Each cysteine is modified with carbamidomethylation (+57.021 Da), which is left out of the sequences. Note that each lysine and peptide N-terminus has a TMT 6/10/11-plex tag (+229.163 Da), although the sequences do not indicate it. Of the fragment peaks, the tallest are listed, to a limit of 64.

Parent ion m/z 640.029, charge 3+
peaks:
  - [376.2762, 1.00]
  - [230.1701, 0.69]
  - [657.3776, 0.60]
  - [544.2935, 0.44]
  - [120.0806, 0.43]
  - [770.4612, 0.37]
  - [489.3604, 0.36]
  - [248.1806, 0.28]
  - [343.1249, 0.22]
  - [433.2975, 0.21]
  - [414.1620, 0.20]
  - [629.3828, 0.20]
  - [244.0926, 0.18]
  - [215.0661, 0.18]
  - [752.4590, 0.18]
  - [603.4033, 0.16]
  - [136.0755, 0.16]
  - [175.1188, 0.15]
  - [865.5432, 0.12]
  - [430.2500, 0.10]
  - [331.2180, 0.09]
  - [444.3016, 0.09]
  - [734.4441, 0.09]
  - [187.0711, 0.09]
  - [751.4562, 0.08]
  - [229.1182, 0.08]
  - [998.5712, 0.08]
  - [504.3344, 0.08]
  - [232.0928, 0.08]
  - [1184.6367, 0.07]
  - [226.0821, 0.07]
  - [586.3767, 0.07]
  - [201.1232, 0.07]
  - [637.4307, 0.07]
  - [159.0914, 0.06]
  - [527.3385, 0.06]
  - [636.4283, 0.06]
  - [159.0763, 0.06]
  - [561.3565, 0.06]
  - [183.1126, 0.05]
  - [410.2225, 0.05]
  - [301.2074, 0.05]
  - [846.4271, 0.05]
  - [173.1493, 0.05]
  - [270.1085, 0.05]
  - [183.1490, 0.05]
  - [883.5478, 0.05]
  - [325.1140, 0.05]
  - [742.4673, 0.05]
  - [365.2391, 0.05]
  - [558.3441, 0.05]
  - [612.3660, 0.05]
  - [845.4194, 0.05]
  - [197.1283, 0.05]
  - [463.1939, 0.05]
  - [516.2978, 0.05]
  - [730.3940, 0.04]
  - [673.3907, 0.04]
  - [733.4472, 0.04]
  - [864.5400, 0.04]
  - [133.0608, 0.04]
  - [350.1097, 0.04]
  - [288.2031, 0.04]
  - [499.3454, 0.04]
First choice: AENLLLDADMNIK (secure)
Calculated monoisotopic mass: 1917.0647 Da | Explained intensity: 58% | Bond coverage: 11 of 12 | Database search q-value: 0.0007 | Neutral mass: 1917.065 Da
Explained peaks: internal DA-CO 159.0763, internal DA 187.0711, internal LD-CO 201.1232, internal EN-H2O 226.0821, internal LD 229.1182, cleaved tag 230.1701, internal EN 244.0926, b(1) 301.2074, y(1) 376.2762, b(2) 430.2500, y(2) 489.3604, a(3) 516.2978, b(3) 544.2935, y(3)-NH3 586.3767, y(3) 603.4033, a(4) 629.3828, b(4) 657.3776, y(4) 734.4441, a(5) 742.4673, b(5) 770.4612, b(6)-H2O 865.5432, b(6) 883.5478, b(7) 998.5712, b(9) 1184.6367

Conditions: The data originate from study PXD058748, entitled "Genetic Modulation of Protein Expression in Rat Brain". In terms of species, the sample is from Rattus norvegicus. Experimental condition: material: whole brain. The sample was digested using trypsin. Acquired on Orbitrap Fusion with HCD.